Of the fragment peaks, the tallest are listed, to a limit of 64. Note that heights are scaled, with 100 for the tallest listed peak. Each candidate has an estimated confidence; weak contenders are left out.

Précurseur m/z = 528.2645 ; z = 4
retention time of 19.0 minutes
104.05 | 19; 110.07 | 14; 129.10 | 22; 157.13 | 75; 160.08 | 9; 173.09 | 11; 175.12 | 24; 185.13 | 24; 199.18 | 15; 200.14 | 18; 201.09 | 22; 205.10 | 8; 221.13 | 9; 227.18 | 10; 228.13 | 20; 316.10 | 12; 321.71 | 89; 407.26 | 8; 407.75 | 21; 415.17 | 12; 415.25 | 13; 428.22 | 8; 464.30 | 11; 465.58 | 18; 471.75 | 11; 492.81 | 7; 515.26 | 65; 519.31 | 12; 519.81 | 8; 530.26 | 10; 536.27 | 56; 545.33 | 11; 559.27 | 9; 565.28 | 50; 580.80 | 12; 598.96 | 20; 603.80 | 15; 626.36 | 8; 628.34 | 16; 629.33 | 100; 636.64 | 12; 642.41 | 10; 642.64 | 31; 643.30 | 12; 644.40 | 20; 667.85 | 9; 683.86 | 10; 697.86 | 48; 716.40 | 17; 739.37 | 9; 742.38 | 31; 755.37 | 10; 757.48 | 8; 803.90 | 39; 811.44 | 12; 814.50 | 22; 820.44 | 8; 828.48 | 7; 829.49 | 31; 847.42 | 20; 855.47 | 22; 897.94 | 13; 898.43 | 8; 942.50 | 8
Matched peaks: {"175.12": "y1", "580.80": "y11^2+", "629.33": "y12^2+", "697.86": "y13^2+", "465.58": "y13^3+", "755.37": "y14^2+", "803.90": "y15^2+", "536.27": "y15^3+", "847.42": "y16^2+", "565.28": "y16^3+", "897.94": "y17^2+", "598.96": "y17^3+", "642.64": "y18^3+", "185.13": "b2", "157.13": "a2", "104.05": "imm. M", "110.07": "imm. H"}
Candidates:
  AIMTSPDHPSGSDRLAEAVR - 99%
Mods: none
Molecular formula: C87H144N28O31S
Calculated mass: 2109.0273 Da
Protein match: 3-deoxy-manno-octulosonate cytidylyltransferase (kdsB, B2ULW9)
Organism: Akkermansia muciniphila
Stretches of unproven order: A1-I2, S10-V19
Probably co-isolated: AELNLPQDR [z=2] - b2 201.09, b4 428.22, y4 515.26, y5 628.34, y6 742.38, y7 855.47

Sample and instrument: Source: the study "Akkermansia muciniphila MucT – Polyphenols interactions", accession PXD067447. Sample from Akkermansia muciniphila ATCC BAA-835. Recorded for this sample: strain: MucT (ATCC BAA-835); material: cells; medium: basal medium; treatment: vehicle control; time: 21 h. Enzymatic digestion was performed using trypsin. Precursors were fragmented using HCD; instrument: Orbitrap Exploris 480.